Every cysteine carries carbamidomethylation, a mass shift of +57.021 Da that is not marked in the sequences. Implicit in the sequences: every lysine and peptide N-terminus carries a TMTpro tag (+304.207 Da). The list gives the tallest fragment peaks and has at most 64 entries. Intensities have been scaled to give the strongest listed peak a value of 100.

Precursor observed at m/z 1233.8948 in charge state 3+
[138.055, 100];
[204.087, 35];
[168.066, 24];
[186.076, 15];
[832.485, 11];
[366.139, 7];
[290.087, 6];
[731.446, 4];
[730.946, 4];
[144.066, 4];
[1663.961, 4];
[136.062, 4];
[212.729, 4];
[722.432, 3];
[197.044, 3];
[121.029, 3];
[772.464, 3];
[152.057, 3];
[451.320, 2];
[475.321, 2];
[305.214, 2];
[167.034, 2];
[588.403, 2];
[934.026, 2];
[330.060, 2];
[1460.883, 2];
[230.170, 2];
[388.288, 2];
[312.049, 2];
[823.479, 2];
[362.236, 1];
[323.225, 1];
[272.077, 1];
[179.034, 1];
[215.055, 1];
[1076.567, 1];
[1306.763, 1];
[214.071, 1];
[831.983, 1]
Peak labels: {"y1": 451.320, "b1": 362.236, "b2": 475.321, "b3": 588.403, "HexNAc fragment": 138.055, "HexNAc fragment": 144.066, "HexNAc-2H2O": 168.066, "HexNAc-H2O": 186.076, "HexNAc": 204.087, "HexHexNAc": 366.139, "Y0++": 730.946, "Y1++": 832.485, "Y2++": 934.026, "Y0": 1460.883, "Y1": 1663.961, "whole tag": 305.214, "Y0++ isotope": 731.446}
Candidate sequences: {"GLIGHNNK with an N-glycan of about 2239 Da, composition not settled": "fairly high, 90%"}

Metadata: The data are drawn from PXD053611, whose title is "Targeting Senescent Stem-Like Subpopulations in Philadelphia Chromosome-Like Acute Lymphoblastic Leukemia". Species sampled: Mus musculus. Recorded for this sample: run type: fraction series; material: leukemia cells from xenograft; health: CRLF2-rearranged Ph-like B-cell acute lymphoblastic leukemia; treatment: ruxolitinib in vivo; extract: TiO2 phosphopeptide enrichment; mixed channels: ruxolitinib 0, 3, 7, 28, 56 days in two xenograft models; fraction: 7. Digestion: trypsin. The measurements used Q Exactive HF as the mass spectrometer and HCD for fragmentation.